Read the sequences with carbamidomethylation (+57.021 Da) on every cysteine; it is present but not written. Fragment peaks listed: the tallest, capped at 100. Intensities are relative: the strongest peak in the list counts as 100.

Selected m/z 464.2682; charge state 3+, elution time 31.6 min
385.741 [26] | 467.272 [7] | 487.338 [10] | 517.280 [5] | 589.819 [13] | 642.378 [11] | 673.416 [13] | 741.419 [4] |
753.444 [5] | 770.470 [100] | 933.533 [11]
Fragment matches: {"y(4)": 487.34, "y(5) +W": 673.42, "y(6) +P": 770.47, "y(6)^2": 385.74, "y(7) +Y": 933.53, "y(7)^2": 467.27, "y(10)^2 +GST": 589.82, "y(6)-NH3": 753.44}
Rank 1: VLGSTYPWIARK, probability 90%
Mods: none
Error: +4.2 ppm
Matched intensity: 90%
Cleavages seen: 5 of 11
Order not fixed by the main ion series: V1-L2, G3-T5, I9-K12

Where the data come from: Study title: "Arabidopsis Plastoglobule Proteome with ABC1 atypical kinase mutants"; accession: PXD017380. The sample originates from Arabidopsis thaliana. Thylakoids pelleted from leaf homogenate; plastoglobules released by sonication and floated on sucrose, lyophilized; SDS-PAGE, lanes cut into 7 or 9 slices, in-gel trypsin digestion; label-free nano-LC-MS/MS on Q Exactive. The sample: strain: Col-0; time: 2.5 weeks growth; medium: soil, 16 hour photoperiod. Digestion enzyme: trypsin. Spectrometer: Q Exactive.